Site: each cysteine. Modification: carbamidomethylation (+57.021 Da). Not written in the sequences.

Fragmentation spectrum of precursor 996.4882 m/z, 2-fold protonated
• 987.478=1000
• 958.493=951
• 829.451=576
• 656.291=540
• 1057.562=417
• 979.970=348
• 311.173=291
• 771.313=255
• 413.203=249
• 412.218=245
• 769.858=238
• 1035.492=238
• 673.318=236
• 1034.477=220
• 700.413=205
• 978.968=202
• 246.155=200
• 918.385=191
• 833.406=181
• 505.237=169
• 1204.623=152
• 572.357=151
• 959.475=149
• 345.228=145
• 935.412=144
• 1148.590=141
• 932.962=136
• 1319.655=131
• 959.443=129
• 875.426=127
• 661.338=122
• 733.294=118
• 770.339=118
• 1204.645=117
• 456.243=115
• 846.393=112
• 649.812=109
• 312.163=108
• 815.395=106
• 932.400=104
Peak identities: 246.155 is y2 | 345.228 is y3 | 572.357 is y5 | 700.413 is y6 | 829.451 is y7 | 958.493 is y8 | 1057.562 is y9 | 1204.623 is y10 | 1319.655 is y11 | 673.318 is b6 | 935.412 is b8 | 1034.477 is b9 | 412.218 is b4-H2O | 413.203 is b4-NH3 | 656.291 is b6-NH3 | 770.339 is b7-H2O | 771.313 is b7-NH3 | 918.385 is b8-NH3 | 987.478 is precursor-H2O++
Best match: QTISNEDFVEEQNLVAR 99%
Modified residues: none; Elemental formula: C84H134N24O32; Monoisotopic mass: 1990.9596 Da; Bond coverage: 9 of 16; Neutral mass: 1990.962 Da

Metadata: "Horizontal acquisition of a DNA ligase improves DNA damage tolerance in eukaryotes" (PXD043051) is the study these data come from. The sample originates from Adineta vaga. Sample details: material: whole animal soluble protein extract. Digest: trypsin. These spectra were measured on timsTOF Pro.